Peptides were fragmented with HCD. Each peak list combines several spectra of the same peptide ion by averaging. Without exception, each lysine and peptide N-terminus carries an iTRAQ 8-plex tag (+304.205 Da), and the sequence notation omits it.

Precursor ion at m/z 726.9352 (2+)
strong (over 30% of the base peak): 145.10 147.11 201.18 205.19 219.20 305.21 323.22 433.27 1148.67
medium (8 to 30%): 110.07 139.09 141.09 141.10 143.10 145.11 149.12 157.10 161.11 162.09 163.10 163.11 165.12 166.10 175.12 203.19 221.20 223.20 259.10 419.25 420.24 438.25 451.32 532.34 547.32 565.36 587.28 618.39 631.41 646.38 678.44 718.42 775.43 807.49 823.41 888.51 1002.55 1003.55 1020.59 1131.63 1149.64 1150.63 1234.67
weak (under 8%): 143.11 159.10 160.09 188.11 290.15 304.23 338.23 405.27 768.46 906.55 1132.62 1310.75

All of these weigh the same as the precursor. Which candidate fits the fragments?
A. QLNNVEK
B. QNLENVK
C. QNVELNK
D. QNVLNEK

Best fit: C
Matched b and y fragment ions: 4 for A, 6 for B, 12 for C and 8 for D.

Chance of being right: 99%
Labelled peaks: intact tag = 305.21 | a1+ = 405.27 | b1+ = 433.27 | y1+ = 451.32 | b2+ = 547.32 | y2+ = 565.36 | a3+ = 618.39 | b3+ = 646.38 | y3+ = 678.44 | p-NH3++ = 718.42 | b4+ = 775.43 | y4+ = 807.49 | b5+ = 888.51 | y5+ = 906.55 | b6+ = 1002.55 | b6+ iso1 = 1003.55 | y6+ = 1020.59